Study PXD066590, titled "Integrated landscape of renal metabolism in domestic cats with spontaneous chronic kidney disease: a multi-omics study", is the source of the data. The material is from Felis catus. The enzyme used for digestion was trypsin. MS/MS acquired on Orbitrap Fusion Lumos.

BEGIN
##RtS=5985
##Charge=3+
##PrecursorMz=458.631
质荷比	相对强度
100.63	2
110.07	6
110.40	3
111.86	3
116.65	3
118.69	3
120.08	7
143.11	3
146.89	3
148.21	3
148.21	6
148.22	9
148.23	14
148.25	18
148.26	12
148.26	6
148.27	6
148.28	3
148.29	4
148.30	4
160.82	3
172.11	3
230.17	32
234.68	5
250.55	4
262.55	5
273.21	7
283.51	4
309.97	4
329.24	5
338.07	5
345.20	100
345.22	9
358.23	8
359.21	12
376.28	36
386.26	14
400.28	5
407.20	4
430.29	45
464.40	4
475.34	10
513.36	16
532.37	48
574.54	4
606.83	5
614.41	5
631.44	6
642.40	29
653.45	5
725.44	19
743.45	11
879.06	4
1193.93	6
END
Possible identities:
#1 (tmt)-LGLETVGVK(tmt), probability 0.99
Mods: a TMT 6/10/11-plex tag on the N-terminus and a TMT 6/10/11-plex tag on K9
Chemical formula: C57[13C]8H114N12[15N]2O17
Calculated mass: 1372.8695 Da
Share of listed intensity explained: 38%
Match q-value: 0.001
Residues whose order the peaks leave open: L1-G2
Fragment assignments: y3 at 532.37, y1 at 376.28, intact tag at 230.17, b4 at 642.40, b5-H2O at 725.44, b3 at 513.36, b5 at 743.45, y2 at 475.34, y5-NH3^2+ at 358.23, y4 at 631.44, b2 at 400.28, y4-NH3 at 614.41